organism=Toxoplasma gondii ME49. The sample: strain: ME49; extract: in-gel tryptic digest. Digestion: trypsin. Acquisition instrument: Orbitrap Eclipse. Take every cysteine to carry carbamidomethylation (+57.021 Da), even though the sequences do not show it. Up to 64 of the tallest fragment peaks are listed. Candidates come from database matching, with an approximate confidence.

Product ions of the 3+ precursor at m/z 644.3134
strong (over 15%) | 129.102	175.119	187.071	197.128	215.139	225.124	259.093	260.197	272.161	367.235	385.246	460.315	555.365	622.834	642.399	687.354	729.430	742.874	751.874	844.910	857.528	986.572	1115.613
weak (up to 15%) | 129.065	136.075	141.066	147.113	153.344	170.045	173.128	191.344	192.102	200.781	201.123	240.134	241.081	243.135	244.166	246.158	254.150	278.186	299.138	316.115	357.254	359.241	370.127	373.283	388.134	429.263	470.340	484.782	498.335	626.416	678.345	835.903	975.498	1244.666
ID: EIGEEEEEEKSSPVLAR
How sure: secure
Modifications: none
Monoisotopic mass: 1929.9167 Da
Explained intensity: 68%
Cleavages seen: 13 of 16
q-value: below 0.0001
From protein: Zinc finger PHD-type domain-containing protein (TGME49_271740, S8F4U4)
Position in protein: 543-559
Organism: Toxoplasma gondii
Observed mass: 1929.918 Da
Annotation: y1 175.119 | GE internal 187.071 | PV internal 197.128 | a2 215.139 | b2-H2O 225.124 | EE-H2O internal 241.081 | b2 243.135 | y2 246.158 | EE internal 259.093 | a3 272.161 | y5²⁺ 278.186 | GEE internal 316.115 | y3 359.241 | y8²⁺ 429.263 | y9-H2O²⁺ 484.782 | y5 555.365 | y11²⁺ 622.834 | y6 642.399 | y12-H2O²⁺ 678.345 | y12²⁺ 687.354 | y7 729.430 | y13-H2O²⁺ 742.874 | y13²⁺ 751.874 | y15-H2O²⁺ 835.903 | y15²⁺ 844.910 | y8 857.528 | y9 986.572 | y10 1115.613 | y11 1244.666